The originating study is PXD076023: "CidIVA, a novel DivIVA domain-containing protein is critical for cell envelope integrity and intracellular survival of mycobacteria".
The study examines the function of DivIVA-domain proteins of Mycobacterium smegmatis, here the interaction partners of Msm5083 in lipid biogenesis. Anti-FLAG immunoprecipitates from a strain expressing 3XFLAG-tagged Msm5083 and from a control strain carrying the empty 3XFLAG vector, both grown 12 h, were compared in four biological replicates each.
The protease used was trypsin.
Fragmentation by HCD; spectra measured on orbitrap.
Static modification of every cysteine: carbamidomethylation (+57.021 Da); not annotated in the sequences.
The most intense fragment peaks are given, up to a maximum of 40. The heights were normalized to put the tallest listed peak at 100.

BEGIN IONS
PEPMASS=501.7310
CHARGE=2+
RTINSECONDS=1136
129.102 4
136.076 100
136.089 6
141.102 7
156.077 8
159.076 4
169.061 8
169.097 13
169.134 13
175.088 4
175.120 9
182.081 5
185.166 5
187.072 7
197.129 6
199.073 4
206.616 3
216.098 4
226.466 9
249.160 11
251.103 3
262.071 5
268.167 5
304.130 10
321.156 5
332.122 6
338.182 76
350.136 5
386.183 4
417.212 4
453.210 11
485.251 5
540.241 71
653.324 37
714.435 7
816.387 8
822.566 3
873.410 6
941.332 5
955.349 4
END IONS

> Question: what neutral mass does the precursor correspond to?
1001.447 Da = 2 × (m/z − 1.00728).

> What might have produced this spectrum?
EGYISDYR
P(correct): 99%

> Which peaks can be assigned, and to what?
mz,ion
136.076,imm Y
159.076,a2
169.061,b2-H2O
175.120,y1
187.072,b2
321.156,y2-NH3
332.122,b3-H2O
338.182,y2
350.136,b3
453.210,y3
540.241,y4
653.324,y5
816.387,y6
873.410,y7

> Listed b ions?
b2 and b3.

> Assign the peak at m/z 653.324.
The peak at m/z 653.324 is assigned to y5, which represents the last 5 residues (ISDYR), charge 1+.

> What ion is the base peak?
m/z 136.076 represents imm Y, namely the immonium ion of tyrosine.